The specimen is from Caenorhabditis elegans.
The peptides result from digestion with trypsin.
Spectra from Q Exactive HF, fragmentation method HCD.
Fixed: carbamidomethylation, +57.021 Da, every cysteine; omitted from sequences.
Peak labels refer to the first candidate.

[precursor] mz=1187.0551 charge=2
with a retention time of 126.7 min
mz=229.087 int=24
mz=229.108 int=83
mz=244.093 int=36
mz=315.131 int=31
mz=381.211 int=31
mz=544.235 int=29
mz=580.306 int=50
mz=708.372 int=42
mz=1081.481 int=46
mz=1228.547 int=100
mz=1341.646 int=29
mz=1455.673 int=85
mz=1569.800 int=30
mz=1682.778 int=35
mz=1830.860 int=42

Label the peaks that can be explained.
381.21 y3 +YAK
580.31 y5 +AQ
708.37 y7 +GA
1081.48 y10 +DEE
1228.55 y11 +F
1341.65 y12 +I
1455.67 y13 +N
1682.78 y15 +NI
244.09 b3 +DAG
315.13 b4 +A
544.24 b6 +QT

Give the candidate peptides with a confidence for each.
DAGAQTFNINIFDEEGAAQYAK (confidence 0.99)

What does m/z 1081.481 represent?
The identity of the m/z 1081.481 peak is y10: the last 10 residues (DEEGAAQYAK), charge 1+.